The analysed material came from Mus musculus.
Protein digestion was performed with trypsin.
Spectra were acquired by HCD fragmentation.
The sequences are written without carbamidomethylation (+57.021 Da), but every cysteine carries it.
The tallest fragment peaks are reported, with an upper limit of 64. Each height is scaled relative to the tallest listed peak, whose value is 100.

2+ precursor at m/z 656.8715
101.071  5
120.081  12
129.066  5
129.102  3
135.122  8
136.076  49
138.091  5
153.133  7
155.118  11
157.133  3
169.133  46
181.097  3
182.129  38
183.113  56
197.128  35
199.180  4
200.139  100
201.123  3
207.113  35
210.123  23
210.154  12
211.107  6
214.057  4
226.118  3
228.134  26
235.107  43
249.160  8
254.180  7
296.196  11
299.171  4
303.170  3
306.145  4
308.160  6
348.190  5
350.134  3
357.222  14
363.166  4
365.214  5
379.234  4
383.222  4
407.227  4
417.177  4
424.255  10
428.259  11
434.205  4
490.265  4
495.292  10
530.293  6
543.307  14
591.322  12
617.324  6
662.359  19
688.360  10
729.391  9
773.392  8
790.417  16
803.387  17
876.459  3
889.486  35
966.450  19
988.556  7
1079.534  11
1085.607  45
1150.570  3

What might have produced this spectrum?
QVPVVQAYAFGK(+6.02) [99%]

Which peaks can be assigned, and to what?
153.133: y1, 210.154: y2, 357.222: y3, 428.259: y4, 591.322: y5, 662.359: y6, 790.417: y7, 889.486: y8, 988.556: y9, 1085.607: y10, 543.307: y10++, 228.134: b2, 424.255: b4, 135.122: y1-H2O, 773.392: y7-NH3, 210.123: b2-H2O, 211.107: b2-NH3, 308.160: b3-NH3, 407.227: b4-NH3, 101.071: a1, 200.139: a2, 169.133: int. VP-CO, 197.128: int. VP, 207.113: int. AY-CO, 235.107: int. AY, 296.196: int. VPV, 299.171: int. VQA, 306.145: int. AYA, 363.166: int. QAY, 434.205: int. QAYA, 495.292: int. PVVQA, 120.081: immonium F, 136.076: immonium Y